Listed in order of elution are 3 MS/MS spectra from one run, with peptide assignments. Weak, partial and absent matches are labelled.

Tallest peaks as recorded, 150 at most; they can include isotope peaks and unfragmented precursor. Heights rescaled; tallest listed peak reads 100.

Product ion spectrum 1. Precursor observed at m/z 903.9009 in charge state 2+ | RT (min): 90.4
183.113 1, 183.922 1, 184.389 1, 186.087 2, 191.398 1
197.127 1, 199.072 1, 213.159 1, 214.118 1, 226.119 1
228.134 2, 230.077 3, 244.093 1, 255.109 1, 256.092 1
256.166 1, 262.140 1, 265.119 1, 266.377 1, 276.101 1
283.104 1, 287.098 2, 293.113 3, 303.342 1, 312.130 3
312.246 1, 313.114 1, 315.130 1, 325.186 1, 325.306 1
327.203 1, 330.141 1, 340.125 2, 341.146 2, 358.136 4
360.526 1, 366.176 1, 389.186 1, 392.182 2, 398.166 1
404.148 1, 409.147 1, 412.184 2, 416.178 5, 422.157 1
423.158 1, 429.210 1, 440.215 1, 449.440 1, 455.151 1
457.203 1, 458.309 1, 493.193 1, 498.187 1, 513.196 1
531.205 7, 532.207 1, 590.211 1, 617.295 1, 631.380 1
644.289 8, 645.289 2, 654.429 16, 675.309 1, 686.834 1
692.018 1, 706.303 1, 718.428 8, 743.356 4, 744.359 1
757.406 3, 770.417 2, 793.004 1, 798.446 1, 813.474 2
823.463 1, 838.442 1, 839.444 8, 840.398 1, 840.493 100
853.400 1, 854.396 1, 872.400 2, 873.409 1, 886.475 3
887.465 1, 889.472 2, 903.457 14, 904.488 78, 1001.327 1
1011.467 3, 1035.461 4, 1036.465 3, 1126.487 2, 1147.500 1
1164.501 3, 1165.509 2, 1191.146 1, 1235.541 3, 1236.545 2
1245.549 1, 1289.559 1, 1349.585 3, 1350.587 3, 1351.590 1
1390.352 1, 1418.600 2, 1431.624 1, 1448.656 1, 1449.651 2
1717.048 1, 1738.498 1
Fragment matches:
* 404.148 = a3
* 617.295 = y11++
* 757.406 = y7
Suggested sequence: (+42.01)-MEEAANQM(+15.99)SPAVQQSK, unlikely, 25% / M(+15.99)EEAANQMSPAVQQSK(+42.01), unlikely, 25% / (+42.01)-M(+15.99)EEAANQMSPAVQQSK, unlikely, 10% / none of these, possible, 40%

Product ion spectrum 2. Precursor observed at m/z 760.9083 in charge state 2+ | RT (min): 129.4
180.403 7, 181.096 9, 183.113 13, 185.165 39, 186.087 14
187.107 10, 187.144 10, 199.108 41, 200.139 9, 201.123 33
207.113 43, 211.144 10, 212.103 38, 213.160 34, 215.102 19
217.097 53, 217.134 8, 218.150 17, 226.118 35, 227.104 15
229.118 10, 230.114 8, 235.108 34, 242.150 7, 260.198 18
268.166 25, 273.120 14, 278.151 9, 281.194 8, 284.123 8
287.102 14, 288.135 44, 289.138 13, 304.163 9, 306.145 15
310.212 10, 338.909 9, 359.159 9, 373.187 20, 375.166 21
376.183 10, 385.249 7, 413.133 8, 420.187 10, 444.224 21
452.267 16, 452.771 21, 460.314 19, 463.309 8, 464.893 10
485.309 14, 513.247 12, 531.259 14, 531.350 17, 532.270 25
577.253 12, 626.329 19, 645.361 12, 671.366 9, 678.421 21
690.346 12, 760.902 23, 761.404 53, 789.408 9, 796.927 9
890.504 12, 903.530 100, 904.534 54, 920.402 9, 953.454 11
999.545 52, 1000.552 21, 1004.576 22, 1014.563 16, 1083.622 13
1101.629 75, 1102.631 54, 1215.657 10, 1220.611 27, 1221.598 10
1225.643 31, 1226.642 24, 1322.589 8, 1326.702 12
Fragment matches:
* 207.113 = a2
* 217.097 = b2-H2O
* 235.108 = b2
* 260.198 = y2
* 273.120 = internal-SAN
* 278.151 = a3
* 288.135 = b3-H2O
* 289.138 = b3-H2O isotope
* 306.145 = b3
* 373.187 = internal-PQF
* 420.187 = b4
* 444.224 = internal-PQFA
* 452.267 = y8++
* 460.314 = y4
* 531.259 = internal-PQFAS
* 531.350 = y5
* 678.421 = y6
* 903.530 = y8
* 904.534 = y8 isotope
* 1004.576 = y9
* 1083.622 = y10-H2O
* 1101.629 = y10
* 1102.631 = y10 isotope
Suggested sequence: FSANPTPQFASIIK, confident, 99%
Calculated mass: 1519.8035 Da
Precursor error: -0.9 ppm
Protein match: Transcription-repair-coupling factor (mfd, Q8KEN4)
Order not fixed by the main ion series: F1-S2, P7-Q8, S11-I12, I13-K14

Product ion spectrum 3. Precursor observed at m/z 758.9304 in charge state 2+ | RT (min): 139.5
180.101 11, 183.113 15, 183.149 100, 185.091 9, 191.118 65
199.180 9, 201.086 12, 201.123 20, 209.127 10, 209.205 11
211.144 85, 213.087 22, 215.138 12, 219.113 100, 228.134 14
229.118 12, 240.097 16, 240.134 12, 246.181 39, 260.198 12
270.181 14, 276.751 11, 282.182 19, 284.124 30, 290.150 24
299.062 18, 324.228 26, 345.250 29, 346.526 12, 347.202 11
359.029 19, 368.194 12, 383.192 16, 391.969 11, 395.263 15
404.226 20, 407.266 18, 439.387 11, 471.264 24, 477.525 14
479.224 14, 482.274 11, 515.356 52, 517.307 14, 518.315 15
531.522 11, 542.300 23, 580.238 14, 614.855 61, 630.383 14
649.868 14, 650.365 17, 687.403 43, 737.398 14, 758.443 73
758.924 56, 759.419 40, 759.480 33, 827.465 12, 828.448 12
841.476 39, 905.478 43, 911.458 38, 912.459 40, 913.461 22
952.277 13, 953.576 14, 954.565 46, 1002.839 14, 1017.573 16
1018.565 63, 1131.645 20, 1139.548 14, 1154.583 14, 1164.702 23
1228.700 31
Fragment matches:
* 191.118 = a2
* 219.113 = b2
* 240.134 = internal-AAP
* 246.181 = y2
* 270.181 = internal-GIV
* 282.182 = internal-API
* 290.150 = b3
* 324.228 = internal-PIL
* 345.250 = y3
* 395.263 = internal-APIL
* 471.264 = internal-PILM(+15.99)
* 482.274 = b5-H2O
* 515.356 = y5
* 542.300 = internal-PILM(+15.99)A
* 953.576 = y10-CH4SO
* 1017.573 = y10
Suggested sequence: FAAPILM(+15.99)AGNGIVVK, probable, 90%
Calculated mass: 1515.8483 Da
Precursor error: -1.4 ppm
Protein match: Aldehyde dehydrogenase family protein (CT1573, Q8KC53)
Order not fixed by the main ion series: F1-A2, P4-I5, L6-N10, G11-I12, V14-K15
Another precursor seems to contribute: RPDLNSIDLEGATQM(+15.99)VIGTAR (3+, m/z 758.39): y3 347.202, y4 404.226, y5 517.307, b8 911.458

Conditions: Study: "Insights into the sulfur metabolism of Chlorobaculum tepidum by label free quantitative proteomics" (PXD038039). Taxon: Chlorobaculum tepidum TLS. Experimental condition: material: whole cell lysate; time: 40 hours post incubation. The peptides come from proteins digested with trypsin. Note that fragmentation was by HCD.